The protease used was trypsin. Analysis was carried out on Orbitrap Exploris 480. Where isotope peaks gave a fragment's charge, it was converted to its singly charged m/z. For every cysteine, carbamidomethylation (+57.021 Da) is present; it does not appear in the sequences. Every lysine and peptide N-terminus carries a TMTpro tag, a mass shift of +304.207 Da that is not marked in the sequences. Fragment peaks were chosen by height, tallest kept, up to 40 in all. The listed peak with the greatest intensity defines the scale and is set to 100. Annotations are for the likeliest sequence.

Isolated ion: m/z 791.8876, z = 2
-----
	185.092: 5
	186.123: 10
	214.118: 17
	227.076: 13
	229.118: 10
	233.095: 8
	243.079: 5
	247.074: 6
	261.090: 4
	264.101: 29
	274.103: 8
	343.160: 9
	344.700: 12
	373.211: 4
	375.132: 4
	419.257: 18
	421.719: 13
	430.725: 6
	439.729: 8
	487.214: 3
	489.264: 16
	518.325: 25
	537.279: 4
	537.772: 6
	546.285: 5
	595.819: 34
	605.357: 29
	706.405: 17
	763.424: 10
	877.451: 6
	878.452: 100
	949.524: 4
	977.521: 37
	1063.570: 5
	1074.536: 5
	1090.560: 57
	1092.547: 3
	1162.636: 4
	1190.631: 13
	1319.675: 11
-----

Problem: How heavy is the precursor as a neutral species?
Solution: 1581.761 Da, i.e. (m/z − 1.00728) × 2.

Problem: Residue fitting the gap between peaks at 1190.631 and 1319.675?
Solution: Spacing 129.044 -> glutamate (E), residue mass 129.043.

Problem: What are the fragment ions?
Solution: y2 +MN (264.101); b1 +N (419.257); b2 +V (518.325); b3 +S (605.357); b4 +T (706.405); b5 +G (763.424); b6 +D (878.452); b7 +V (977.521); b9 +NV (1190.631); b10 +E (1319.675); y2-NH3 (247.074); y3-H2O (375.132); b8-NH3 (1074.536); a7 (949.524); a9 (1162.636); internal-VN-CO (186.123); internal-VN (214.118); internal-VE (229.118); internal-EM-CO (233.095); internal-EM-H2O (243.079); internal-EM (261.090); internal-TGD (274.103); internal-NVE (343.160)

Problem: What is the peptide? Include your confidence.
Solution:
1. NVSTGDVNVEMN	99%

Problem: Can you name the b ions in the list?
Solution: b1, b2, b3, b4, b5, b6, b7, b9 and b10.